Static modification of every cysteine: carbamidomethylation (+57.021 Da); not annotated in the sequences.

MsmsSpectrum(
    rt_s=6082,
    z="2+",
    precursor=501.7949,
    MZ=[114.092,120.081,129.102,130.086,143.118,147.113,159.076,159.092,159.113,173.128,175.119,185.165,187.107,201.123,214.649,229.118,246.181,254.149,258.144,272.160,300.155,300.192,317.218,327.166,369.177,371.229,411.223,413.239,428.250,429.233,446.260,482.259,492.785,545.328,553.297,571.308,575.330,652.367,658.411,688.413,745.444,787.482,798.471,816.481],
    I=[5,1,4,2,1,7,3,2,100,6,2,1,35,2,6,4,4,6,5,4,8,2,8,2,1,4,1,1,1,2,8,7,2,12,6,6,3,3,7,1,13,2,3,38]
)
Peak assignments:
mz,ion
147.113,y1
246.181,y2
317.218,y3
446.260,y4
545.328,y5
658.411,y6
745.444,y7
816.481,y8
187.107,b2
258.144,b3
129.102,y1-H2O
130.086,y1-NH3
300.192,y3-NH3
428.250,y4-H2O
429.233,y4-NH3
798.471,y8-H2O
327.166,b4-H2O
159.113,a2
492.785,precursor-H2O 2+
159.076,internal AS
173.128,internal SI-CO
201.123,internal SI
229.118,internal VE
254.149,internal ASI-H2O
272.160,internal ASI
300.155,internal VEA
371.229,internal VASI
413.239,internal IVEA
Match: SVASIVEAVK
Confidence: 99%
Close rivals: none
PTMs: none
Chemical formula: C44H79N11O15
Monoisotopic mass: 1001.5757 Da
Error: -0.5 ppm
Neutral mass: 1001.575 Da
Order taken from the database: S1-V2

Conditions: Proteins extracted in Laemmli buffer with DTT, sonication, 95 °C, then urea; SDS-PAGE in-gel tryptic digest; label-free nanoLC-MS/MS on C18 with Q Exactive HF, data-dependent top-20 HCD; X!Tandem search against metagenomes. Experimental condition: organism: microbial mat metagenome (Epsilon- and Gammaproteobacteria); material: filamentous microbial biofilm; setting: shallow-water marine gas vent, about 3 m depth; extract: total protein, Laemmli buffer and urea, in-gel trypsin digest; method: label-free nanoLC-MS/MS, C18, Q Exactive HF, data-dependent acquisition. For digestion, trypsin was used.